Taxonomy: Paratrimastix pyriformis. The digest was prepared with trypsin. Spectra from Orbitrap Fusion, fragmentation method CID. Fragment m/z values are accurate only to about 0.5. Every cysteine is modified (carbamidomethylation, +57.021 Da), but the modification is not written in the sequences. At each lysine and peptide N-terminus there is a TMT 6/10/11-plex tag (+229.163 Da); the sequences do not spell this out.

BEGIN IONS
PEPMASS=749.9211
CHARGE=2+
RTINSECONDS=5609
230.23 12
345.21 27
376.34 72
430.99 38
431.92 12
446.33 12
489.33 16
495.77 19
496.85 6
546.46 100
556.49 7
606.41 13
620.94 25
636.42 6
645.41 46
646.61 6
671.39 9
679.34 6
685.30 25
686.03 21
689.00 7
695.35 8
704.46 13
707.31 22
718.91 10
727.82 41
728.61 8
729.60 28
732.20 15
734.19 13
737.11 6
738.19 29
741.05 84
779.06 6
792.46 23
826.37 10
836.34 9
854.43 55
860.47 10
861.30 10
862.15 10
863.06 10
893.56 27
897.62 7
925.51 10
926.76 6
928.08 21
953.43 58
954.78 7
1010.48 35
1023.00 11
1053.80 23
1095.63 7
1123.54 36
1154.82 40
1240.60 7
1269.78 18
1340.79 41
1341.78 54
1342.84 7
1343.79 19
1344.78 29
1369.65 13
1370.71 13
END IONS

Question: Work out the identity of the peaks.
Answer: 376.34: y1 +K, 489.33: y2 +I, 546.46: y3 +G, 645.41: y4 +V, 792.46: y5 +F, 893.56: y6 +T, 1154.82: y8 +TC, 345.21: b1 +D, 446.33: b2 +T, 606.41: b3 +C, 707.31: b4 +T, 854.43: b5 +F, 953.43: b6 +V, 1010.48: b7 +G, 1123.54: b8 +I, 836.34: b5-H2O, 679.34: a4, 826.37: a5, 925.51: a6, 1095.63: a8, 741.05: prec-H2O^2, 646.61: y4+i

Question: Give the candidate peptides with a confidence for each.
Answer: DTCTFVGIK
Match probability: 99%